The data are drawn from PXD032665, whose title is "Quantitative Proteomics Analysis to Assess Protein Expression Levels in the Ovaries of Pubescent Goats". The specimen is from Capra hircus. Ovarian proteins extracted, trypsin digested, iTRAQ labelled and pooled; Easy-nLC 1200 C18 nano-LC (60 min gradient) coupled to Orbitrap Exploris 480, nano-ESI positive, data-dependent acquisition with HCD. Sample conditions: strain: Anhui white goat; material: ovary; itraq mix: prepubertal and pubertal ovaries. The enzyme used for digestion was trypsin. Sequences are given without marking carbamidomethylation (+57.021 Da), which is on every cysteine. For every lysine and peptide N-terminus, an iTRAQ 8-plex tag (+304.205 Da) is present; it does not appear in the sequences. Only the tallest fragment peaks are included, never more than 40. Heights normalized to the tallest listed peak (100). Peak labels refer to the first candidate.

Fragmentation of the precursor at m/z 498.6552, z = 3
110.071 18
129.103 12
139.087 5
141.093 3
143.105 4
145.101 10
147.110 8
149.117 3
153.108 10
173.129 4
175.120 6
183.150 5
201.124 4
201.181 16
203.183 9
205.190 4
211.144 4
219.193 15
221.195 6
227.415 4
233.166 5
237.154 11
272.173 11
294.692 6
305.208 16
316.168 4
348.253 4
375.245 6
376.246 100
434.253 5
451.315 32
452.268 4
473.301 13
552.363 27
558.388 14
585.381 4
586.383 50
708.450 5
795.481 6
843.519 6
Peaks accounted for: y1 451.315, y2 552.363, y4 708.450, y5 795.481, b1 376.246, b2 473.301, b3 586.383, b6 843.519, a1 348.253, a3 558.388, int(PI-CO) 183.150, int(PI) 211.144, tag ion 305.208
Call: APIISGVTK - 99%
Chemical formula: C54[13C]14H120N16[15N]2O18 | Calculated mass: 1492.9438 Da | Error: -0.0 ppm | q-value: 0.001 | Observed mass: 1492.944 Da